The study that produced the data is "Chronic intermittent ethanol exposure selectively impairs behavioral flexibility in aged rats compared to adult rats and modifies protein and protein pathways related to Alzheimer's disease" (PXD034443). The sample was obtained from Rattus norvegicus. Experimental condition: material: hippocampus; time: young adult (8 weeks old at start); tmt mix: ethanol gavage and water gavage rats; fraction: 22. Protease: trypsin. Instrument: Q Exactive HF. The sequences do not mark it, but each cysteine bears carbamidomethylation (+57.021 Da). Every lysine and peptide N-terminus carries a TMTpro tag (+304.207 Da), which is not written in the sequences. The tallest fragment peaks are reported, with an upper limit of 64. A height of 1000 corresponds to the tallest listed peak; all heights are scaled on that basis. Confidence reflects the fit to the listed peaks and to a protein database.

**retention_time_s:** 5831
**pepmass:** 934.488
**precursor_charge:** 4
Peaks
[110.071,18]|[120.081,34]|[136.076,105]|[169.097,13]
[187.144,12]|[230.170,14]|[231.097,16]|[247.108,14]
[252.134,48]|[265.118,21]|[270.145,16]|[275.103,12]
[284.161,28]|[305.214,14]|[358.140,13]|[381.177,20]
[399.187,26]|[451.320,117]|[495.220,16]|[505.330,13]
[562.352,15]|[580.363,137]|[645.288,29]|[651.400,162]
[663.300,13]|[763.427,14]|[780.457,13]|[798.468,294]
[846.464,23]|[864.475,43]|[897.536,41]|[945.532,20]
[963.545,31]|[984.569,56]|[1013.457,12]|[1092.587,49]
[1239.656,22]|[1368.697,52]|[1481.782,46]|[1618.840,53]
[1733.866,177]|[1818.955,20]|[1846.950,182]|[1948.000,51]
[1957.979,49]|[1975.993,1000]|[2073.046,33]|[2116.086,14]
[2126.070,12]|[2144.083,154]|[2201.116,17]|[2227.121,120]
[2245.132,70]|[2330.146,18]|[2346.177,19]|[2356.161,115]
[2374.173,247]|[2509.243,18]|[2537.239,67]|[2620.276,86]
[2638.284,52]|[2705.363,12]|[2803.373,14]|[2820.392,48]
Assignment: TVSGNTVEFELHDLEPATEYTLSVFAEK
Conf.: 99%
Mods: only the fixed ones
Molecular formula: C156[13C]14H262N34[15N]4O55
Theoretical neutral mass: 3733.9224 Da
Share of listed intensity explained: 95%
Cleavages seen: 24 of 27
Observed mass: 3733.923 Da
Explained peaks: 110.07 (imm(H)), 120.08 (imm(F)), 136.08 (imm(Y)), 169.10 (int PA), 231.10 (int TE), 247.11 (int YT-H2O), 252.13 (int PAT-H2O), 265.12 (int YT), 270.15 (int PAT), 305.21 (intact tag), 399.19 (int EPAT), 451.32 (y1+), 495.22 (int ELHD), 505.33 (b2+), 562.35 (y2-H2O+), 580.36 (y2+), 651.40 (y3+), 663.30 (int PATEYT), 763.43 (b5+), 780.46 (y4-H2O+), 798.47 (y4+), 846.46 (b6-H2O+), 864.48 (b6+), 897.54 (y5+), 945.53 (b7-H2O+), 963.55 (b7+), 984.57 (y6+), 1092.59 (b8+), 1239.66 (b9+), 1368.70 (b10+), 1481.78 (b11+), 1618.84 (b12+), 1733.87 (b13+), 1818.96 (a14+), 1846.95 (b14+), 1948.00 (a15+), 1957.98 (b15-H2O+), 1975.99 (b15+), 2073.05 (b16+), 2116.09 (a17+), 2126.07 (b17-H2O+), 2144.08 (b17+), 2227.12 (b18-H2O+), 2245.13 (b18+), 2346.18 (a19+), 2356.16 (b19-H2O+), 2374.17 (b19+), 2509.24 (a20+), 2537.24 (b20+), 2620.28 (b21-H2O+), 2638.28 (b21+), 2820.39 (b23-H2O+)